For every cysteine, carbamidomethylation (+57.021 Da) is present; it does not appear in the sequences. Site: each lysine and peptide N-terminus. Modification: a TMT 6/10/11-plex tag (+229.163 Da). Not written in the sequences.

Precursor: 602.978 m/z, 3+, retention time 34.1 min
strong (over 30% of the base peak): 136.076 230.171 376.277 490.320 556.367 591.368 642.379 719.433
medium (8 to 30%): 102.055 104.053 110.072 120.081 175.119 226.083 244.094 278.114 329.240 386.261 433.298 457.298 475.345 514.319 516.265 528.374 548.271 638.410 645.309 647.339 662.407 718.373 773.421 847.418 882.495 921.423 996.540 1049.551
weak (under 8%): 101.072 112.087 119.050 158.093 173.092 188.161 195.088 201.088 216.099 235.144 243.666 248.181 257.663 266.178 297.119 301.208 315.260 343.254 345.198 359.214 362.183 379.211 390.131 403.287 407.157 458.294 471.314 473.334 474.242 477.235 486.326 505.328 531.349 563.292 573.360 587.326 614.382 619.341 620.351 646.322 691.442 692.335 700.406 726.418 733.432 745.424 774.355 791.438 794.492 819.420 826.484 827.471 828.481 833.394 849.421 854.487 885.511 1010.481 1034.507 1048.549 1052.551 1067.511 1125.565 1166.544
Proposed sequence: VGQQMIFEEHGFR (prob. 99%)
Share of listed intensity explained: 30% | Cleavages seen: 11 of 12 | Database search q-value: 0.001 | Source protein: Fibronectin (FN1, P02751) | Location: 2137-2149 | Species: Homo sapiens | Stretches of unproven order: G11-F12
Assigned peaks: 175.119 y(1) +R | 379.211 y(3) +GF | 516.265 y(4) +H | 645.309 y(5) +E | 774.355 y(6) +E | 921.423 y(7) +F | 1034.507 y(8) +I | 329.240 b(1) +V | 386.261 b(2) +G | 514.319 b(3) +Q | 642.379 b(4) +Q | 773.421 b(5) +M | 158.093 y(1)-NH3 | 362.183 y(3)-NH3 | 486.326 a(3) | 614.382 a(4) | 745.424 a(5) | 101.072 Imm-Q | 102.055 Imm-E | 104.053 Imm-M | 110.072 Imm-H | 112.087 Imm-R-NH3 | 120.081 Imm-F | 230.171 intact tag

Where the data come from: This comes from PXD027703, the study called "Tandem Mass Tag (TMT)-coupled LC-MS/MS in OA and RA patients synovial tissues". The sample was prepared from Homo sapiens. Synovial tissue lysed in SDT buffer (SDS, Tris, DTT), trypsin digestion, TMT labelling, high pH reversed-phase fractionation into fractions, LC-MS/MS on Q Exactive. Conditions of this sample: run type: fraction series; material: synovial tissue; mixed groups: rheumatoid arthritis pools and osteoarthritis pools; extract: high pH reversed-phase peptide fraction. Proteins were cut into peptides with trypsin. The measurements used Q Exactive as the mass spectrometer and HCD for fragmentation.